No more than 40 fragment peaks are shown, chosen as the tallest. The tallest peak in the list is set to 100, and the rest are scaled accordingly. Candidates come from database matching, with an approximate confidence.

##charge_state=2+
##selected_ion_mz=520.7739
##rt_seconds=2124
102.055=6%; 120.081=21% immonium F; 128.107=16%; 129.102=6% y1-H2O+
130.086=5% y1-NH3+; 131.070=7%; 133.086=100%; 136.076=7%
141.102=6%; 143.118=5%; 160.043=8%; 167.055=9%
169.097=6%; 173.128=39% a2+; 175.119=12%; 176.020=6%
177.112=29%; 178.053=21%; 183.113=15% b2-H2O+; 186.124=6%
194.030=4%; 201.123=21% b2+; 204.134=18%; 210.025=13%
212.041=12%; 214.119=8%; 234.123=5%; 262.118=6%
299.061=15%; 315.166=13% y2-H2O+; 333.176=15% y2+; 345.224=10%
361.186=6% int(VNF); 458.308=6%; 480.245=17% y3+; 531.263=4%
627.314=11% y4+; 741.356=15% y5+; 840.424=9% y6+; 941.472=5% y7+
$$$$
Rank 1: VTVNFFE[Carbamidomethyl]K
How sure: possible
Could also be: VTVNFFEK[Carbamidomethyl], unlikely
The fragments leave the site open.
Precursor neutral mass: 1039.533 Da

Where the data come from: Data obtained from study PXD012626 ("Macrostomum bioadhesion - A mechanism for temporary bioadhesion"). The sample comes from Macrostomum lignano. Recorded for this sample: strain: DV1; material: adhesive footprints. Digested with trypsin. The fragmentation method was HCD, and the measurements were made on Q Exactive.